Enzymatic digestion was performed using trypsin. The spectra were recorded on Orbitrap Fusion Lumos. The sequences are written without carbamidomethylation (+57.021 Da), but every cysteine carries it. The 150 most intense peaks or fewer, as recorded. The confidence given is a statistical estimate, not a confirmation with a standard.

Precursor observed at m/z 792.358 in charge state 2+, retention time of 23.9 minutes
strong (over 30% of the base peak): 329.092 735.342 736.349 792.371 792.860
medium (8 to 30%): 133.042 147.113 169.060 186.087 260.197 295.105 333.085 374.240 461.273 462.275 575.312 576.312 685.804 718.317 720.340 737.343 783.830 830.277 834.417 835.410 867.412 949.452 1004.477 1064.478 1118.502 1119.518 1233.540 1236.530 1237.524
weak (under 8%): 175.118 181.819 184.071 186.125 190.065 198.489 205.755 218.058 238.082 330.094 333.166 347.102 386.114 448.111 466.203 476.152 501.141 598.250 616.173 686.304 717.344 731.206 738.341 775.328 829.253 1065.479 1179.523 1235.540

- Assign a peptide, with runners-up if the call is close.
  NVHDNHFCAVNTR, probability 0.99

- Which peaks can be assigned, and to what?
  133.042	imm. C(cam)
175.118	y1
186.125	a2
333.166	b3-H2O
466.203	b4
685.804	y11++
686.304	y11++ M+1
720.340	y6
735.342	y12++
867.412	y7
1004.477	y8
1118.502	y9
1233.540	y10
Likely interfering peptide: EGCGDDNVCNSNLK [z=2] - y1 147.113, y2 260.197, b3 347.102, y3 374.240, y4 461.273, y5 575.312, y7 834.417